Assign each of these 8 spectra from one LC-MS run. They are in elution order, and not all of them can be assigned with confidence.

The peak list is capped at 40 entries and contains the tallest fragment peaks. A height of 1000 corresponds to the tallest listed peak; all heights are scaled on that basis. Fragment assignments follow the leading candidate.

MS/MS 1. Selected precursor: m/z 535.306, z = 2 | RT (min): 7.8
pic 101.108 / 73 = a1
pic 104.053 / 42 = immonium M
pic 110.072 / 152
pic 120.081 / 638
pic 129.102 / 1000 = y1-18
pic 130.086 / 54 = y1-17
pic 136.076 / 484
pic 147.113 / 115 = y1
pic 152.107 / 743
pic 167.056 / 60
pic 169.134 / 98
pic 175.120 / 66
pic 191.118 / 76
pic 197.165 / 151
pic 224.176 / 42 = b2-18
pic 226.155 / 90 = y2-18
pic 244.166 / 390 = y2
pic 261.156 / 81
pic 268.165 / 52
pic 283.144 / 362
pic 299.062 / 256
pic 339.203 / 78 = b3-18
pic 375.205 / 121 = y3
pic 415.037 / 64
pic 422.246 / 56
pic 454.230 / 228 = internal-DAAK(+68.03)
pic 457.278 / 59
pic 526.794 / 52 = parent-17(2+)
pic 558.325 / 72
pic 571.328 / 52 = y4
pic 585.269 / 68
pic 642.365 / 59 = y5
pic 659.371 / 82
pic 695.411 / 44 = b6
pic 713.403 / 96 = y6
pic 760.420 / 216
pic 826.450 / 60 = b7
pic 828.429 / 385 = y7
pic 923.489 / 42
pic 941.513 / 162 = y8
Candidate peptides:
  KIDAAK(+68.03)MPK (0.99)

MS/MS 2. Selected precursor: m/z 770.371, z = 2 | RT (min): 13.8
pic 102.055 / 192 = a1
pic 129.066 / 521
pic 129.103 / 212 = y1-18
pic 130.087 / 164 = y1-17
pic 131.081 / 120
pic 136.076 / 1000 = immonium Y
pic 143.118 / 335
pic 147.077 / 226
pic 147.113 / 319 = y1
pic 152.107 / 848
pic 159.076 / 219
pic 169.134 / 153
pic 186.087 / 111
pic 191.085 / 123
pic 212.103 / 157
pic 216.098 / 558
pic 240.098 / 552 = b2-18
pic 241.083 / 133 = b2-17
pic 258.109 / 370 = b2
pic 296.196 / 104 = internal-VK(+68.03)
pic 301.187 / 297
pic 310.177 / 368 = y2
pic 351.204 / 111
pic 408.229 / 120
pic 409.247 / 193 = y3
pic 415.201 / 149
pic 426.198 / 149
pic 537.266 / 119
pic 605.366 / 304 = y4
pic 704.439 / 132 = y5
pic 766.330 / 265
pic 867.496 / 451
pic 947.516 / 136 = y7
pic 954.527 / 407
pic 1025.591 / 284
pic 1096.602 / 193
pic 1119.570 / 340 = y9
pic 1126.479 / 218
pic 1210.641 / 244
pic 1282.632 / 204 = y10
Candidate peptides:
  EQYGDDQVK(+68.03)VYK (0.99)

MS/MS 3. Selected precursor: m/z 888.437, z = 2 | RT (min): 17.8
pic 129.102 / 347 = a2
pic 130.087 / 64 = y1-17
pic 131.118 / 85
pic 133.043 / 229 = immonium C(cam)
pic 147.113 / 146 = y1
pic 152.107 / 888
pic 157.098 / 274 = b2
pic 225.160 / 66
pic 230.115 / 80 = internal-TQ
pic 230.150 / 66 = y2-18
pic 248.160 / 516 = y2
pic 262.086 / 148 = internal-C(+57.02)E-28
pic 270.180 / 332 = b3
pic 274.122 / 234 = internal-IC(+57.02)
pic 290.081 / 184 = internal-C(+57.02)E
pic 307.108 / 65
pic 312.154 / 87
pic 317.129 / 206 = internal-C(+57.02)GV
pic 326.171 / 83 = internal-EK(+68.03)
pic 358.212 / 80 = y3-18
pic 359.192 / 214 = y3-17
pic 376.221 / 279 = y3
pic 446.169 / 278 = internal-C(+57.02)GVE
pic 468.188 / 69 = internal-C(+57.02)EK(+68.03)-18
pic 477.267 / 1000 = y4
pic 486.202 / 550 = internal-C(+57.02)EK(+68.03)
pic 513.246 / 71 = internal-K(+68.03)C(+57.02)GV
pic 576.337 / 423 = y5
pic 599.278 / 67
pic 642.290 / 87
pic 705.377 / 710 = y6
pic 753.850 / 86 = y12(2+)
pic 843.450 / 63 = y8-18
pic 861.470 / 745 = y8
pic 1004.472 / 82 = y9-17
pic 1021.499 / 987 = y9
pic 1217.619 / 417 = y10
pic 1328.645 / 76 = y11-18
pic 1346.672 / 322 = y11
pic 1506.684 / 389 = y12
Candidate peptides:
  GVIC(+57.02)EK(+68.03)C(+57.02)GVEVTQTK (0.99)

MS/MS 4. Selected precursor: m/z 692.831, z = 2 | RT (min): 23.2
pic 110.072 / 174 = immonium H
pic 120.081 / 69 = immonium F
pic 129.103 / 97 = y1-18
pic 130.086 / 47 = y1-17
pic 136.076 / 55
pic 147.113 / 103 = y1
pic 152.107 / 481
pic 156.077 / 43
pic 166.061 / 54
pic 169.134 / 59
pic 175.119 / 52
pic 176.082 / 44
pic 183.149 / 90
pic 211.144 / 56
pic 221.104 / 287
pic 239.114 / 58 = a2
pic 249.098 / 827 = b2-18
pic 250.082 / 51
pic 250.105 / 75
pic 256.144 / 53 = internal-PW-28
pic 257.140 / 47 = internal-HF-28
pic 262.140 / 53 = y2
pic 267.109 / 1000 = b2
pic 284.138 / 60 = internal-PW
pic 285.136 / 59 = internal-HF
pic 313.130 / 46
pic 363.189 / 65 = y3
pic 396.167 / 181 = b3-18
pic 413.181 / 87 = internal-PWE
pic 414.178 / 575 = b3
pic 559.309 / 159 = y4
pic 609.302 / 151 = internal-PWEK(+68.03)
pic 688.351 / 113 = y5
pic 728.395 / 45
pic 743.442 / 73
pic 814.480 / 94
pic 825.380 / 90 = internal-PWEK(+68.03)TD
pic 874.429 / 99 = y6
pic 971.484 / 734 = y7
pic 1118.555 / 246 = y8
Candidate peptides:
  EHFPWEK(+68.03)TDK (0.99)

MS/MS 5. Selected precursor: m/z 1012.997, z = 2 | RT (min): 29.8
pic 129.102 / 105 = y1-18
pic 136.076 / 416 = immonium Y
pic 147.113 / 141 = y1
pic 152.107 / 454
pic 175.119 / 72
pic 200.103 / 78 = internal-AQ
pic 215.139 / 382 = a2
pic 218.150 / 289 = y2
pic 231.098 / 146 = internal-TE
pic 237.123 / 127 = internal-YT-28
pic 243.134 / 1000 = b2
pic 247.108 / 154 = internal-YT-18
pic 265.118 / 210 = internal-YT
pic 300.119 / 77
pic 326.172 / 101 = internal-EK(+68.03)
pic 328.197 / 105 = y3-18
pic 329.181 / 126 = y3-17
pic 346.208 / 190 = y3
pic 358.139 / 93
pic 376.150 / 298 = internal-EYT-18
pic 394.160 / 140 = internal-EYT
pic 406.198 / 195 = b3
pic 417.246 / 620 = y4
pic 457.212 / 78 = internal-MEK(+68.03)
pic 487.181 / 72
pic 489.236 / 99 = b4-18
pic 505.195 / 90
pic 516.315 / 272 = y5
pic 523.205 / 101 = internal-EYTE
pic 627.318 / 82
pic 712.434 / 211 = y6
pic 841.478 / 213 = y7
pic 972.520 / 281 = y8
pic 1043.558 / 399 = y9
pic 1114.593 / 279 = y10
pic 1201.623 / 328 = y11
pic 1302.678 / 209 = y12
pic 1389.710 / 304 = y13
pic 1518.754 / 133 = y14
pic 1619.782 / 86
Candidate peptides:
  IEYTESTSAAMEK(+68.03)VAQAK (0.99)

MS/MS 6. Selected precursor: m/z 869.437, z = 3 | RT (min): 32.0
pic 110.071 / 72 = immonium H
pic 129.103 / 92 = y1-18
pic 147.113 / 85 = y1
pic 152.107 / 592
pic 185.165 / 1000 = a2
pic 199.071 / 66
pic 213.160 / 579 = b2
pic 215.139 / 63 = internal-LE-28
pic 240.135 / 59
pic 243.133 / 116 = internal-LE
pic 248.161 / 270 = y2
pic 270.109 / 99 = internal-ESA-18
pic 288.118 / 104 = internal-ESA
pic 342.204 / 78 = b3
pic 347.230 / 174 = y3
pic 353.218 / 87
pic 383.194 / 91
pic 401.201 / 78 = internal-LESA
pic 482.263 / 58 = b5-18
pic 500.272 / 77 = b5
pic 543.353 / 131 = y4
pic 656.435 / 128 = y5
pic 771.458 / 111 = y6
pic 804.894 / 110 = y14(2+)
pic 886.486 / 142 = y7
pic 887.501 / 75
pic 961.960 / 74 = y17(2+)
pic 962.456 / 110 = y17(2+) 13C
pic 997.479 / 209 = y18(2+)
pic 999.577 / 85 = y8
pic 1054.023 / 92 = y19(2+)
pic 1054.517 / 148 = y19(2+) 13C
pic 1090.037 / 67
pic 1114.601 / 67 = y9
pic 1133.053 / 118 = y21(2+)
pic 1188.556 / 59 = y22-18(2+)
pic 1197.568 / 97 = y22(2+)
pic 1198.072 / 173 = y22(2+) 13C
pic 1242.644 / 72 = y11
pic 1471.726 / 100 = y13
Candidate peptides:
  VLESAIANAEHNDGADIDDLK(+68.03)VTK (0.99)

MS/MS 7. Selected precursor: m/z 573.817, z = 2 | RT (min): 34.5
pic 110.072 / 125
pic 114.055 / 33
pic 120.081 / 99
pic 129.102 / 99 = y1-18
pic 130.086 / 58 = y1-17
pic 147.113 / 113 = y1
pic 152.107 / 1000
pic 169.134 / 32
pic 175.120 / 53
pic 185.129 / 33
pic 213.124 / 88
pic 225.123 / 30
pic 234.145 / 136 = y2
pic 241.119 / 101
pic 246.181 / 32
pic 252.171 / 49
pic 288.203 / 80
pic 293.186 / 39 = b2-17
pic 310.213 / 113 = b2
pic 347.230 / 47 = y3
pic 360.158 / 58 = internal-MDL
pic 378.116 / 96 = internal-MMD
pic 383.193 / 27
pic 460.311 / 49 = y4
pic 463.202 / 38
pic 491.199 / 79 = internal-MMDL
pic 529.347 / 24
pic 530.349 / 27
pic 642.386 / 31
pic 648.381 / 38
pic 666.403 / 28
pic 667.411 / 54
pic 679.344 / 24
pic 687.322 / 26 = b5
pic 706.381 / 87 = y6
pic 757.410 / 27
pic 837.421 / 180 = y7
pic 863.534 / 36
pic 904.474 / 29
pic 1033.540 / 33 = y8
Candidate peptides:
  LK(+68.03)MMDLISK (0.99)

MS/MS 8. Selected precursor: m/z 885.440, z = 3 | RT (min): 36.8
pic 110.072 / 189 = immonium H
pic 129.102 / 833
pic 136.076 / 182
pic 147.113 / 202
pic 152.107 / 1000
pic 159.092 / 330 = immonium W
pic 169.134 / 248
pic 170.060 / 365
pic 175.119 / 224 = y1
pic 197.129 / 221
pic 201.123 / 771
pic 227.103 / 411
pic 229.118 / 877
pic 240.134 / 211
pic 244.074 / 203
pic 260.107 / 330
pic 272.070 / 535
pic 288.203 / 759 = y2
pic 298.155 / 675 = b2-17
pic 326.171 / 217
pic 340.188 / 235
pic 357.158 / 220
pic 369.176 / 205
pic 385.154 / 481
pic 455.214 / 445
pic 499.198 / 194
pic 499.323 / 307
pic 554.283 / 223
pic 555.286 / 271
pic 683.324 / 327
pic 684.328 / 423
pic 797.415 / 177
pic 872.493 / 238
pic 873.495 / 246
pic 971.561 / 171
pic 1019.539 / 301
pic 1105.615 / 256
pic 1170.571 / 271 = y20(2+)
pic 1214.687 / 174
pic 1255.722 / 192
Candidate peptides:
  WKPEILDGFTK(+68.03)QGTHQAMDDIR (0.60)

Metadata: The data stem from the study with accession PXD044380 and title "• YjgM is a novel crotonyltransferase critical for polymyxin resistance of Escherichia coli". Organism(s): Escherichia coli. The study asks whether lysine crotonylation occurs in Escherichia coli and how the crotonyltransferase YjgM affects polymyxin resistance through crotonylation of PmrA. Crotonylated peptides were enriched from whole-cell protein digests and analysed by LC-MS/MS. Only one wild-type run is deposited here. Protease used: trypsin. Mass spectrometer: Q Exactive. Fragmentation method: HCD.